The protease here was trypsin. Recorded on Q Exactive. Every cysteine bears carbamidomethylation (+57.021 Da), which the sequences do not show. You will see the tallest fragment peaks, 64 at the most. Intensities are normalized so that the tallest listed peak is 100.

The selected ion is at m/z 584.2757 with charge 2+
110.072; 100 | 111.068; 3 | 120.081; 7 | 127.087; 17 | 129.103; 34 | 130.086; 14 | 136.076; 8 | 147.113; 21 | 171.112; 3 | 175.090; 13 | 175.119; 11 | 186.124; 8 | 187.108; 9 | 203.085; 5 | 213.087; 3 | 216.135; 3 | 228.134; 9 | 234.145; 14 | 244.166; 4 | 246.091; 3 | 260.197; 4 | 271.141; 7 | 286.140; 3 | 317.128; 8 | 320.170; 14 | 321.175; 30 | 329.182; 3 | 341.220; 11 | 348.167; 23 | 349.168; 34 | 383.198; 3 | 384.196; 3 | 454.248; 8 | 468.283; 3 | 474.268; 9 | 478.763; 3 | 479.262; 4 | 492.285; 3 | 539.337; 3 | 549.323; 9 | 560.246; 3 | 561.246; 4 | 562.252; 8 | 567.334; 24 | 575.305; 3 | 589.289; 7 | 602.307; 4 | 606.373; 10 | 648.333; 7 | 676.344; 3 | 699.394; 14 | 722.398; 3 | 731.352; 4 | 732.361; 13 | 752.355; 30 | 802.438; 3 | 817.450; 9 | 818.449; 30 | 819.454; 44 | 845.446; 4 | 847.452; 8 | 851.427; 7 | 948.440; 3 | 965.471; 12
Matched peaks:
175.119 → y1
474.268 → y4
589.289 → y5
752.355 → y6
851.427 → y7
965.471 → y8
203.085 → b2
317.128 → b3
948.440 → y8-NH3
561.246 → b5-H2O
175.090 → a2
136.076 → immonium Y
Top candidate: AMNVYDEAVR
Confidence in the match: 0.99
Modified residues: none | Calculated monoisotopic mass: 1166.5390 Da | Bonds covered: 6 of 9 | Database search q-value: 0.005